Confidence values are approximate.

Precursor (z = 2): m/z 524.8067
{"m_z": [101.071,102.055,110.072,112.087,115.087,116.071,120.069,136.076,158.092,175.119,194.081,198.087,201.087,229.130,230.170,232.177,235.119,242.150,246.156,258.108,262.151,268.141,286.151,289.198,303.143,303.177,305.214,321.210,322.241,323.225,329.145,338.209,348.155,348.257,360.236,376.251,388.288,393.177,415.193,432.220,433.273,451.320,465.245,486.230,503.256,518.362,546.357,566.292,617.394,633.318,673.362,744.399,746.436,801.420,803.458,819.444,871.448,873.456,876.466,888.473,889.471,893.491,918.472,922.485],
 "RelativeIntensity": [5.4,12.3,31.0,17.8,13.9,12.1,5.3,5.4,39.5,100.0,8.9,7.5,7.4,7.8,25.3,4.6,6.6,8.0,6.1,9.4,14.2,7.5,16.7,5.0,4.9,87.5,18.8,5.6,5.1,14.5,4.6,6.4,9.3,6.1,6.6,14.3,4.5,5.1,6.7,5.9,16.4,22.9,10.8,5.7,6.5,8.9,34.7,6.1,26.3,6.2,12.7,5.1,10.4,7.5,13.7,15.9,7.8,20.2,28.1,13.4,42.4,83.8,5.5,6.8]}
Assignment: (tmtpro)-AGLAEGAR
Confidence: very high
Other candidates: nothing close
Elemental formula: C38[13C]7H78N12[15N]2O14; Calculated mass: 1047.5997 Da; Intensity explained: 50%; Bond coverage: 7 of 7; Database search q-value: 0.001; From protein: Isoform 2 of Elongation factor 1-delta (EEF1D, P29692-2); Position in protein: 265-272; Observed mass: 1047.599 Da; Order not fixed by the main ion series: none
Assignments:
102.055 imm(E)
112.087 imm(R-NH3)
158.092 y1-NH3
175.119 y1
201.087 int. AE
229.130 y2-NH3
242.150 int. GLA
246.156 y2
258.108 int. AEG
286.151 y3-NH3
303.177 y3
305.214 intact tag
329.145 int. AEGA
348.257 a1
376.251 b1
415.193 y4-NH3
432.220 y4
433.273 b2
486.230 y5-NH3
503.256 y5
518.362 a3
546.357 b3
617.394 b4
673.362 y7
746.436 b5
803.458 b6

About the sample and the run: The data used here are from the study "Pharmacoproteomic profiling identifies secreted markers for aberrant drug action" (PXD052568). The sample comes from Homo sapiens. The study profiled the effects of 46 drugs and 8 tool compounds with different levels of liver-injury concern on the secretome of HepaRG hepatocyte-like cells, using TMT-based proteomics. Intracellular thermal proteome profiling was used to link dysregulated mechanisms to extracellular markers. The sample: strain: HepaRG. The protease here was trypsin.